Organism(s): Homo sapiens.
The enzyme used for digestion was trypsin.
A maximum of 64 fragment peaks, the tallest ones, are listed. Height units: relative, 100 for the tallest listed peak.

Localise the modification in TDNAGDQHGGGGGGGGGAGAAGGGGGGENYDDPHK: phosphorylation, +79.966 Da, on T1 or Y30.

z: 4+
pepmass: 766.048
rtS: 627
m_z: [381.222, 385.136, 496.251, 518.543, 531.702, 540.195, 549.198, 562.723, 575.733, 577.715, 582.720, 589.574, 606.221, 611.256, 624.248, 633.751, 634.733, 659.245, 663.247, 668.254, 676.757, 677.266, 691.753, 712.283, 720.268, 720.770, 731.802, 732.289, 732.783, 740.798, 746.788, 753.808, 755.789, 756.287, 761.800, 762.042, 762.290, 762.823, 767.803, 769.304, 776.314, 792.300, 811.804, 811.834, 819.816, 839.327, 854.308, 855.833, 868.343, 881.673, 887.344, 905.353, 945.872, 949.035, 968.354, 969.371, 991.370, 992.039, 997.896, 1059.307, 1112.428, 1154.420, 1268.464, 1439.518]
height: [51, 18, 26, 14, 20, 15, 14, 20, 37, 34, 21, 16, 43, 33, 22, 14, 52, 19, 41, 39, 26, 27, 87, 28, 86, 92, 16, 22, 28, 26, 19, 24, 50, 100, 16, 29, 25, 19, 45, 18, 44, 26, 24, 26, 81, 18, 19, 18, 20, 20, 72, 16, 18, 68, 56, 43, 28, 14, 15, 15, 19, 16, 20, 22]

For y13^2+ at 691.753, y14^2+ at 720.268 and y17^2+ at 819.816, Y30 gives a match and placement on T1 gives none. The position is Y30, as in TDNAGDQHGGGGGGGGGAGAAGGGGGGENY(ph)DDPHK.

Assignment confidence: firm
Marked peaks:
381.222 y3
385.136 b4-NH3
496.251 y4
540.195 y8-H2O^2+
549.198 y8^2+
562.723 b13^2+
577.715 y9^2+
582.720 b14-NH3^2+
589.574 y19^3+
606.221 y10^2+
634.733 y11^2+
663.247 y12^2+
668.254 b17-NH3^2+
676.757 b17^2+
691.753 y13^2+
712.283 b18^2+
720.268 y14^2+
720.770 y14^2+ 13C
731.802 b19-H2O^2+
732.289 b19-NH3^2+
740.798 b19^2+
746.788 y15-H2O^2+
755.789 y15^2+
761.800 precursor-NH3^4+
767.803 b20-NH3^2+
776.314 b20^2+
811.834 b21^2+
819.816 y17^2+
839.327 b8
854.308 y6
868.343 y30^3+
887.344 y31^3+
945.872 b26-NH3^2+
949.035 y33^3+
968.354 y7
969.371 y22^2+
997.896 y23^2+
1154.420 y9
1268.464 y11
1439.518 y14